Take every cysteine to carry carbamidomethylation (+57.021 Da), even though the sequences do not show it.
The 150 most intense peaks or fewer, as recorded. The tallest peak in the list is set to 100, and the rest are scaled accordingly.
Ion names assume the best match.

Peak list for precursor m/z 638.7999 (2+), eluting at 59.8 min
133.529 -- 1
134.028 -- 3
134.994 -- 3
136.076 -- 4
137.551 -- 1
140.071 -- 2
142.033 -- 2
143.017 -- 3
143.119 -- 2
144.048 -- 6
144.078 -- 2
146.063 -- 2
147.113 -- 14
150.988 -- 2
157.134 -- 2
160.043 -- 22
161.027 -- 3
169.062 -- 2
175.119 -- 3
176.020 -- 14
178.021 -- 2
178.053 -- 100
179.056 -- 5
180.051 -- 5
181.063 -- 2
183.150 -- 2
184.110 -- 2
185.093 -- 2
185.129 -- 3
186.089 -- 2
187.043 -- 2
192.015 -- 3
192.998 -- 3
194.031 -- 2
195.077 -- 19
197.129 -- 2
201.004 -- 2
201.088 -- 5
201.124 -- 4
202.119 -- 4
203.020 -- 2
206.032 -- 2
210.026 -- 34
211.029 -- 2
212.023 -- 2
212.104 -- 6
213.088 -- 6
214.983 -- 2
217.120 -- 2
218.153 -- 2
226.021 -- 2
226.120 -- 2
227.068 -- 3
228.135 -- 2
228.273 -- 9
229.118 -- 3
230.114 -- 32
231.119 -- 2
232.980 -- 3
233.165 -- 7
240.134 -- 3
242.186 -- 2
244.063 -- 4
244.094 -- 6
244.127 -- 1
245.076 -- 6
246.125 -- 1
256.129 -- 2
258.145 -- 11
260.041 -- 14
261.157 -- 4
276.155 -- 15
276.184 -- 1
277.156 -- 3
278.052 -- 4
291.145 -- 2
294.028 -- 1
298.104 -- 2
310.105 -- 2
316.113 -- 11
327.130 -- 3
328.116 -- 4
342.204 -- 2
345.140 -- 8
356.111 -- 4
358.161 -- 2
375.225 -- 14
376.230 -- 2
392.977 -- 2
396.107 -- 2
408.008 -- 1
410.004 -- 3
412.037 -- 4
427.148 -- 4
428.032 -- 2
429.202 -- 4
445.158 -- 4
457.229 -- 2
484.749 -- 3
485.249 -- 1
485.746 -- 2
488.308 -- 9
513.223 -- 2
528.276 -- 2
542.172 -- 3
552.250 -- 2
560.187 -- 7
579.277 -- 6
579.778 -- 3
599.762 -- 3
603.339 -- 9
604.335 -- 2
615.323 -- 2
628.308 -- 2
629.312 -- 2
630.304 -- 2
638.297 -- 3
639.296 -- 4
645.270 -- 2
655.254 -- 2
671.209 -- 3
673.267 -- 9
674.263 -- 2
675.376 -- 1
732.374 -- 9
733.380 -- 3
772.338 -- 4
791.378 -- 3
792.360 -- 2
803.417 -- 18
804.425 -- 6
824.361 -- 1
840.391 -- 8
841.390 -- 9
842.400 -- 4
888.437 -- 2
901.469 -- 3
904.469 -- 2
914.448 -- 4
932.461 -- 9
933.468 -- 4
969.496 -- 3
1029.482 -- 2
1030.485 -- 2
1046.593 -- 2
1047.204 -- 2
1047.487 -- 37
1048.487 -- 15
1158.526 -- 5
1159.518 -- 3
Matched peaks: 147.113 -> y1+ | 202.119 -> a2+ | 212.104 -> b2-H2O+ | 213.088 -> b2-NH3+ | 230.114 -> b2+ | 231.119 -> b2+ iso1 | 258.145 -> y2-H2O+ | 276.155 -> y2+ | 277.156 -> y2+ iso1 | 298.104 -> DEA-H2O internal | 316.113 -> DEA internal | 327.130 -> b3-H2O+ | 328.116 -> b3-NH3+ | 342.204 -> LVE internal | 345.140 -> b3+ | 358.161 -> EDL internal | 375.225 -> y3+ | 376.230 -> y3+ iso1 | 445.158 -> DEAE internal | 457.229 -> EDLV internal | 488.308 -> y4+ | 603.339 -> y5+ | 674.263 -> b6+ | 732.374 -> y6+ | 733.380 -> y6+ iso1 | 803.417 -> y7+ | 804.425 -> y7+ iso1 | 914.448 -> y8-H2O+ | 932.461 -> y8+ | 933.468 -> y8+ iso1 | 1029.482 -> y9-H2O+ | 1030.485 -> y9-H2O+ iso1 | 1047.487 -> y9+ | 1048.487 -> y9+ iso1 | 1158.526 -> y10-NH3+
Peptide: TQDEAEDLVEK
Certainty: firm, 99%
Molecular formula: C52H85N13O24 | Matched intensity: 35% | Bond coverage: 9 of 10 | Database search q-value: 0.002 | Precursor neutral mass: 1275.585 Da | Order not fixed by the main ion series: T1-Q2

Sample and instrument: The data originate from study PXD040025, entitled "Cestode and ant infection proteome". Material from Temnothorax nylanderi was analysed. For digestion, trypsin was used. These are HCD spectra acquired on Q Exactive HF.